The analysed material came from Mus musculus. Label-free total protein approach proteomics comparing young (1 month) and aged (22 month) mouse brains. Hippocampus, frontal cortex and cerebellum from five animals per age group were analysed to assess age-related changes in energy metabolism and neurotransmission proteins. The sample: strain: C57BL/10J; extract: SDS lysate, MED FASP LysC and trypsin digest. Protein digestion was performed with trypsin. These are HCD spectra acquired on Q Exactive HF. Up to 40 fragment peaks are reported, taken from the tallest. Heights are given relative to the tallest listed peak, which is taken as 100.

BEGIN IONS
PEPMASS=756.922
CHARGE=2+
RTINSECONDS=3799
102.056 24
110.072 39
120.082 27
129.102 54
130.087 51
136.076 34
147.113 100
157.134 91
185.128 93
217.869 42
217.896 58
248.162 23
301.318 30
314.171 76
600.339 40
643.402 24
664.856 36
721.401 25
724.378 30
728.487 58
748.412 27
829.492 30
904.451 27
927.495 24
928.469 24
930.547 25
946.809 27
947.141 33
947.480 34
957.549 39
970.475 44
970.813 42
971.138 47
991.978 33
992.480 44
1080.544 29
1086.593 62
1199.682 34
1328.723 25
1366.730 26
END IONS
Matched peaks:
147.113,y1 +K
829.492,y7
957.549,y8 +Q
1086.593,y9 +E
1199.682,y10 +L
600.339,y10^2+
1328.723,y11 +E
664.856,y11^2+
721.401,y12^2+ +L
185.128,b2 +AL
314.171,b3 +E
1366.730,b12
129.102,y1-H2O
130.087,y1-NH3
157.134,a2
748.412,precursor-NH3^2+
102.056,E immonium
Assignment: ALELEQELRQGVK
Confidence: near certain
From protein: Alanine aminotransferase 1 (Gpt, Q8QZR5)
Organism: Mus musculus
Observed mass: 1511.829 Da